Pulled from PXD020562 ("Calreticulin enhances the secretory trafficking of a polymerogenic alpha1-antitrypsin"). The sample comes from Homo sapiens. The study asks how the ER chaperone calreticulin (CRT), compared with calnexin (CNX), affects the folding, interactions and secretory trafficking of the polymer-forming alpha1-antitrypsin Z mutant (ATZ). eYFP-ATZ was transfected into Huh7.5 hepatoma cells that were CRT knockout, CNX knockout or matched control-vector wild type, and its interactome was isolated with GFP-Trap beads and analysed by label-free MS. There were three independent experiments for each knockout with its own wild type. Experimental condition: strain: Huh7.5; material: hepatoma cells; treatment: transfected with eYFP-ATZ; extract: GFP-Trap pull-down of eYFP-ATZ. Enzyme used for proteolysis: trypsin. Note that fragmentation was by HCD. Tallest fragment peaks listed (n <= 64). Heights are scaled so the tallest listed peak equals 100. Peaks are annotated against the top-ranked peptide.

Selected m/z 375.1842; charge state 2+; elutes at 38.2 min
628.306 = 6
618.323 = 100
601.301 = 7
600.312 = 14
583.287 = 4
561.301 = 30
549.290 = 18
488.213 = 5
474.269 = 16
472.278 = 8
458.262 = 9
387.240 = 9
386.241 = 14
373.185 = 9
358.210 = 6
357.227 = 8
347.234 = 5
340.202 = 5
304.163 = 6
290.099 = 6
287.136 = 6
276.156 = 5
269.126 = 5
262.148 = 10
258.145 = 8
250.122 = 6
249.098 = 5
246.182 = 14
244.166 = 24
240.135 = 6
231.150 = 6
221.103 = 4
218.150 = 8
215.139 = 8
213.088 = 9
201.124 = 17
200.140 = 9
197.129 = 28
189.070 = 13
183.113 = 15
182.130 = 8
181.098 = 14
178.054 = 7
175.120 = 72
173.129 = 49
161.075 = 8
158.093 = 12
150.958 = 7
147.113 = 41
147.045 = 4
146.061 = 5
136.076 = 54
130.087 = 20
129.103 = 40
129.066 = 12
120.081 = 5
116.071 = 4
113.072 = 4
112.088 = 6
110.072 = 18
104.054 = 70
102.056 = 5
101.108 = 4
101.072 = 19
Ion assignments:
y1: 175.12
y2: 304.16
y4: 474.27
y5: 561.30
y6: 618.32
b2: 189.07
y1-NH3: 158.09
y2-NH3: 287.14
y6-H2O: 600.31
y6-NH3: 601.30
a2: 161.08
int SGI-H2O: 240.14
int SGI: 258.15
E immonium: 102.06
M immonium: 104.05
R-NH3 immonium: 112.09
Best hit: MGSGIER (firm)
Chemical formula: C29H52N10O11S; Calculated mass: 748.3538 Da; Mass error: +0.1 ppm; Matched intensity: 39%; Bond coverage: 5 of 6; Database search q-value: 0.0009; Protein match: Heterogeneous nuclear ribonucleoprotein M (HNRNPM, P52272); Species: Homo sapiens; Precursor neutral mass: 748.354 Da